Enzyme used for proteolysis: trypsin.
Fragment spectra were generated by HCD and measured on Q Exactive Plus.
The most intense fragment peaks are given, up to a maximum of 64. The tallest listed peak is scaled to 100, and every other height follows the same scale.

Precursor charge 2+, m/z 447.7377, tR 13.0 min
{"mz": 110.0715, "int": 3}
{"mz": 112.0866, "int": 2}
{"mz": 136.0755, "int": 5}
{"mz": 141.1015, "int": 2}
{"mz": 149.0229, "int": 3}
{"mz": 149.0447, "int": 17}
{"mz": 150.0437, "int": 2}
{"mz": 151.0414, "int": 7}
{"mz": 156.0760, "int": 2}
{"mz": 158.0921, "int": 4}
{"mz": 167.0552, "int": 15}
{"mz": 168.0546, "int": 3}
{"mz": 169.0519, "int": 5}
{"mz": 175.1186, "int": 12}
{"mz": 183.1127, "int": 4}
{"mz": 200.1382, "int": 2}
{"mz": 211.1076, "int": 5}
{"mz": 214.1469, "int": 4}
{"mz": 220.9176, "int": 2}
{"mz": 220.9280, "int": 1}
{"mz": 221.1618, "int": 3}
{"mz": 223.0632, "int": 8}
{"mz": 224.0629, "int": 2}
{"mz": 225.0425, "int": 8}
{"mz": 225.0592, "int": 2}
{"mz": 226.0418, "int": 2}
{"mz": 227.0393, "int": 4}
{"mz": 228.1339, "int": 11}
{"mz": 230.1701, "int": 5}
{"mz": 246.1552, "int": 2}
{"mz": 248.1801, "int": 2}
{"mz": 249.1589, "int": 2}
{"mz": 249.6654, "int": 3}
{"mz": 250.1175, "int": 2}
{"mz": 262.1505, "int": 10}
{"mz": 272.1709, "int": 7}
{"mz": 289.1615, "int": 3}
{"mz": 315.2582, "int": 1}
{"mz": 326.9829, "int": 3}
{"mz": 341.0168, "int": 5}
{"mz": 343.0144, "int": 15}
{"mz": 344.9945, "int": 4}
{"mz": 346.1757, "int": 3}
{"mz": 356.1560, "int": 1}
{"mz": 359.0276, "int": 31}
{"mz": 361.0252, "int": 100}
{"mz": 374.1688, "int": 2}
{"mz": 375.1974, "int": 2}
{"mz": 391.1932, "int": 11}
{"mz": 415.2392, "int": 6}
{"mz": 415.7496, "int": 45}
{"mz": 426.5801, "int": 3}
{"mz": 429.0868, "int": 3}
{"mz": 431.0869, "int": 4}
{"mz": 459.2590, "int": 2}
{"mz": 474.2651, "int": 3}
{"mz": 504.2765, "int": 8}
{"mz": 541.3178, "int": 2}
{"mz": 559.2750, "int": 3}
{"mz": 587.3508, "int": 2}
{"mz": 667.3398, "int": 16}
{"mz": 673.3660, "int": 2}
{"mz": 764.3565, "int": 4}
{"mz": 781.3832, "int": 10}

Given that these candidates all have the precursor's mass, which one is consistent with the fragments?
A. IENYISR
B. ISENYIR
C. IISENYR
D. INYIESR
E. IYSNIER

INYIESR, option D. b and y ions matched in the spectrum: 4 for A, 3 for B, 3 for C, 7 for D and 3 for E.

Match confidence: high
Annotation:
ion	m/z
y(1)	175.1186
y(2)	262.1505
y(5)	667.3398
y(6)	781.3832
b(2)	228.1339
b(3)	391.1932
b(4)	504.2765
y(1)-NH3	158.0921
y(6)-NH3	764.3565
b(2)-NH3	211.1076
b(3)-NH3	374.1688
a(2)	200.1382
Imm-R-NH3	112.0866
Imm-Y	136.0755